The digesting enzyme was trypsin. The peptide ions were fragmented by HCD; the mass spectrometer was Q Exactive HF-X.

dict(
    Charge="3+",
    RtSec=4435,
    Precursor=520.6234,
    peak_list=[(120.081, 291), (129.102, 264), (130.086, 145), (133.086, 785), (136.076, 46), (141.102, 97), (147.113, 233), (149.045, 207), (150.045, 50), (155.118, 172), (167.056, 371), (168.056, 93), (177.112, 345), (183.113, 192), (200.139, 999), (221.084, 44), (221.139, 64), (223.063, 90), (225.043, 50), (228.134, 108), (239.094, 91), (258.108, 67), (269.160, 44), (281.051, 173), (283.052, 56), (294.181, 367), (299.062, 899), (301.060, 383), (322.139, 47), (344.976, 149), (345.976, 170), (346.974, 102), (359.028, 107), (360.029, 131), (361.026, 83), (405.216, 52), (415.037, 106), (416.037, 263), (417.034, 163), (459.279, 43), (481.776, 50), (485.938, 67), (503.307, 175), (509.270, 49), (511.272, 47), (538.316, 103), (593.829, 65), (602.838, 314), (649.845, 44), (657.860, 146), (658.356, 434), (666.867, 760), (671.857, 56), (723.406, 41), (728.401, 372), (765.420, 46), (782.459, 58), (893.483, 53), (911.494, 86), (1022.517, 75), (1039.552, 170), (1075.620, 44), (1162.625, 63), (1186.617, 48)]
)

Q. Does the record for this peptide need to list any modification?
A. Negative.

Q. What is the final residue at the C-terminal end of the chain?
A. Lysine, written K.

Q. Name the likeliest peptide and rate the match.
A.
  NIQELLRAAQEFK [99%]

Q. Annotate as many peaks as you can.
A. 120.08 immonium F, 129.10 y1-H2O, 130.09 y1-NH3, 147.11 y1, 200.14 a2, 228.13 b2, 294.18 y2, 405.22 y3-H2O, 481.78 y8^2, 538.32 y9^2, 593.83 y10-H2O^2, 602.84 y10^2, 657.86 y11-H2O^2, 658.36 y11-NH3^2, 666.87 y11^2, 723.41 y12^2, 1075.62 y9

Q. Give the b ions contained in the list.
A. b2.

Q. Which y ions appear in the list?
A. y1, y2, y8, y9, y10, y11 and y12.

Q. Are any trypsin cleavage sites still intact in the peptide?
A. Uncut after R7; total 1.